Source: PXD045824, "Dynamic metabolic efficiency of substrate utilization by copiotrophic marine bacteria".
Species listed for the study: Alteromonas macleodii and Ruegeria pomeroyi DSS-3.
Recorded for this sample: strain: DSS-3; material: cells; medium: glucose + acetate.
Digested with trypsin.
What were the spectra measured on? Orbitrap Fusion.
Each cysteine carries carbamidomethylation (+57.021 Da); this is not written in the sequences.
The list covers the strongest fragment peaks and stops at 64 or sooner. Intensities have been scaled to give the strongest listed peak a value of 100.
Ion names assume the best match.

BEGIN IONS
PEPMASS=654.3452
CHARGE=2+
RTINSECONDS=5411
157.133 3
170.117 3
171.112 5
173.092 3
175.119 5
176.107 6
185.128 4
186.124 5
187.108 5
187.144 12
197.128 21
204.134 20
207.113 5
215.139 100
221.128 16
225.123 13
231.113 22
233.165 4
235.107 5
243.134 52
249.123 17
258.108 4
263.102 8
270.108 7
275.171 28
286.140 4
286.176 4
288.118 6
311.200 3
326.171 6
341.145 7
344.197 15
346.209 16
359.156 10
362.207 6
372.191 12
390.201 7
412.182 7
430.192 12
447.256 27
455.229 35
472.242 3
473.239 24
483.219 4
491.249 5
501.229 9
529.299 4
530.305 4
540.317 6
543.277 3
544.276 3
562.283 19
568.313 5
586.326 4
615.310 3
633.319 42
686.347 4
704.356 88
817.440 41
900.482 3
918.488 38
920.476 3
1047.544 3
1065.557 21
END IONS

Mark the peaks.
204.134 y2 +GK
275.171 y3 +A
346.209 y4 +A
447.256 y5 +T
562.283 y6 +D
633.319 y7 +A
704.356 y8 +A
817.440 y9 +L
918.488 y10 +T
1065.557 y11 +F
243.134 b2 +EL
390.201 b3 +F
491.249 b4 +T
186.124 y2-H2O
187.108 y2-NH3
544.276 y6-H2O
615.310 y7-H2O
686.347 y8-H2O
900.482 y10-H2O
1047.544 y11-H2O
225.123 b2-H2O
372.191 b3-H2O
473.239 b4-H2O
586.326 b5-H2O
215.139 a2
362.207 a3
157.133 LA-CO internal
173.092 TA internal
185.128 LA internal
221.128 FT-CO internal
231.113 FT-H2O internal
249.123 FT internal
258.108 AAD internal
270.108 ADT-H2O internal
286.176 TLA internal
288.118 ADT internal
359.156 AADT internal

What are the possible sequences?
ELFTLAADTAAGK
Certainty: 0.99